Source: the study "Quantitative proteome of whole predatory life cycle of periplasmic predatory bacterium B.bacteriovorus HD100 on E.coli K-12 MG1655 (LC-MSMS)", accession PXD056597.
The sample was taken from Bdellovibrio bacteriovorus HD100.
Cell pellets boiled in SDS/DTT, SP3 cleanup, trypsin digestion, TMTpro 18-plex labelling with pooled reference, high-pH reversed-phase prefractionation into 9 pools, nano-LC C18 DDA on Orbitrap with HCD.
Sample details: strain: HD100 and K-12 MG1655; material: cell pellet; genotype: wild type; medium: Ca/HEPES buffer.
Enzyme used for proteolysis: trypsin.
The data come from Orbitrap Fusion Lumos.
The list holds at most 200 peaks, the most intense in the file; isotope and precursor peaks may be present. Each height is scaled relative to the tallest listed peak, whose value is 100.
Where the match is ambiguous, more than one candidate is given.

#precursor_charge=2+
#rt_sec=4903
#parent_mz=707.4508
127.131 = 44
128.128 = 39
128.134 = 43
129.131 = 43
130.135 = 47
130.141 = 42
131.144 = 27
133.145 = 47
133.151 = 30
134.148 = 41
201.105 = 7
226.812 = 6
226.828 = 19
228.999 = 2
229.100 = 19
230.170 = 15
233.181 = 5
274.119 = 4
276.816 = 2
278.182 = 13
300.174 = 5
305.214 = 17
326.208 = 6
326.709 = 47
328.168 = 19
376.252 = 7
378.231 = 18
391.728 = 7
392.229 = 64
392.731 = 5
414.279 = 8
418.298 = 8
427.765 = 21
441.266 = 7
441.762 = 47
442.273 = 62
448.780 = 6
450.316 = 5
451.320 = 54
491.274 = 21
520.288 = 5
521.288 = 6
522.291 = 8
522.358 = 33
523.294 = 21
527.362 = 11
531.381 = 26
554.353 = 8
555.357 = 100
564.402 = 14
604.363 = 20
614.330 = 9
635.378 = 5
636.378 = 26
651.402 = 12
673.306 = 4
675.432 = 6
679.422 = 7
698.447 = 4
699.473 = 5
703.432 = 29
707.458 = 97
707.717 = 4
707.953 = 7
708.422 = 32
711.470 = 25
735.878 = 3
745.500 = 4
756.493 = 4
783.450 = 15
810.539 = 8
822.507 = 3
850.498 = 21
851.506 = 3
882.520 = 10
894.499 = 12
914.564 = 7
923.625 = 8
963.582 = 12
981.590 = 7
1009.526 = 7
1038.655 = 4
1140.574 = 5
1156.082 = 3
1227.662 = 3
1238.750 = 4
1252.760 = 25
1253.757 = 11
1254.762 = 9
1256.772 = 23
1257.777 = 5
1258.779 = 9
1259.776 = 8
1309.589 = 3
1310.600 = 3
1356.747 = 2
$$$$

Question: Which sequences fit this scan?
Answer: [+304.2071]-ADLVFLK[+304.2071]
Confidence: high, 99%
Alternative assignments: none in contention

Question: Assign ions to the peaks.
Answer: 451.320 (y1); 564.402 (y2); 711.470 (y3); 810.539 (y4); 923.625 (y5); 1038.655 (y6); 376.252 (b1); 491.274 (b2); 604.363 (b3); 703.432 (b4); 850.498 (b5); 963.582 (b6); 675.432 (a4); 822.507 (a5); 698.447 (p-H2O²⁺); 305.214 (intact tag); 127.131 (reporter); 128.128 (reporter); 128.134 (reporter); 129.131 (reporter); 130.135 (reporter); 130.141 (reporter); 131.144 (reporter); 133.145 (reporter); 133.151 (reporter); 134.148 (reporter); 851.506 (b5+i)

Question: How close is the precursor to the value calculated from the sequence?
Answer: m/z (calc) = 707.4517; error = -1.3 ppm.

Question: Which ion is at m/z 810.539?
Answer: The signal at m/z 810.539 is annotated y4: the last 4 residues (VFLK), charge 1+.